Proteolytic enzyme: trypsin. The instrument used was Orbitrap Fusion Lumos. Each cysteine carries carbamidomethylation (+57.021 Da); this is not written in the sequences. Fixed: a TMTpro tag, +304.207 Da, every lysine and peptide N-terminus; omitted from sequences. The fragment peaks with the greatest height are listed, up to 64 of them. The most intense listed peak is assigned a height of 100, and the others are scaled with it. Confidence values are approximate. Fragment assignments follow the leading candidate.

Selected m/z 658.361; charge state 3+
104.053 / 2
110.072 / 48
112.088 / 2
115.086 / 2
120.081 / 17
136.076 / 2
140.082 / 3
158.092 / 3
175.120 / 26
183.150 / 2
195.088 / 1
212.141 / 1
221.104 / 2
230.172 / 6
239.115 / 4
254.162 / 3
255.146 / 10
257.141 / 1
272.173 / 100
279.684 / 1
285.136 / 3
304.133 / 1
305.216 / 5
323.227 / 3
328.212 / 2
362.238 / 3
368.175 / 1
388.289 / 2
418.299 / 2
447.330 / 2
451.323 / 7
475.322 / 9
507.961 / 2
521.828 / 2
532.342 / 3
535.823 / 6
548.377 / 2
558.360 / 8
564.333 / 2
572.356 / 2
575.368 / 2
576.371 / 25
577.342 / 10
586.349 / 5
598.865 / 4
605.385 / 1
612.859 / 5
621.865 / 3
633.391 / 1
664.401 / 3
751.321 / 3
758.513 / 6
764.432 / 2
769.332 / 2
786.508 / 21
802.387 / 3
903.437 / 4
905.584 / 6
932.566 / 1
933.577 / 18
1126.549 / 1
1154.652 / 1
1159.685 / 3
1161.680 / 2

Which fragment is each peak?
y1 (175.12), y2 (272.17), y8 (802.39), y9 (903.44), b1 (362.24), b2 (475.32), b3 (576.37), b5 (786.51), b6 (933.58), b7 2+ (535.82), b8 2+ (586.35), b9 2+ (621.87), y1-NH3 (158.09), y2-H2O (254.16), y2-NH3 (255.15), b3-H2O (558.36), b8-H2O 2+ (577.34), b9-H2O 2+ (612.86), a2 (447.33), a3 (548.38), a5 (758.51), a6 (905.58), HT-H2O internal (221.10), HT internal (239.12), FH-CO internal (257.14), FH internal (285.14), TAM internal (304.13), immonium M (104.05), immonium H (110.07), immonium R-NH3 (112.09), immonium F (120.08), cleaved tag (305.22)

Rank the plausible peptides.
GLTPLFHTAMVGGDPR [confident]